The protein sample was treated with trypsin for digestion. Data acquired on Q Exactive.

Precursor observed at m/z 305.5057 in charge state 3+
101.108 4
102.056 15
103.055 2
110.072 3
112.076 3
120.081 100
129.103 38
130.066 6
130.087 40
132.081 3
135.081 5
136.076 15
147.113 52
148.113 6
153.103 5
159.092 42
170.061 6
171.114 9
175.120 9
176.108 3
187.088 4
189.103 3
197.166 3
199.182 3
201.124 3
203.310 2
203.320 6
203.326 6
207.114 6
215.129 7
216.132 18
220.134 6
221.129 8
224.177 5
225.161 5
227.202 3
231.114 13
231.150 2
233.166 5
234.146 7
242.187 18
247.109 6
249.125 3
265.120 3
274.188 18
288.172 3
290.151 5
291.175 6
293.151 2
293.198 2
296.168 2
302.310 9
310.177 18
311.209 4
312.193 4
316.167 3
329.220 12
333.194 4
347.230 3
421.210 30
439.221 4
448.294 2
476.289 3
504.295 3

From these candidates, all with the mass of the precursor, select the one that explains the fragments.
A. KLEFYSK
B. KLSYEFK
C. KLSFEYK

Candidate C: KLSFEYK. For the b and y ions, the match counts are 3 for A, 3 for B and 6 for C.

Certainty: 99%
Fragment matches: 101.108 (a1), 102.056 (imm. E), 120.081 (imm. F), 129.103 (y1-H2O), 130.087 (y1-NH3), 136.076 (imm. Y), 147.113 (y1), 201.124 (int. LS), 224.177 (b2-H2O), 225.161 (b2-NH3), 242.187 (b2), 293.151 (y2-NH3), 310.177 (y2), 311.209 (b3-H2O), 312.193 (b3-NH3), 329.220 (b3), 421.210 (y3-H2O), 439.221 (y3), 448.294 (a4), 476.289 (b4)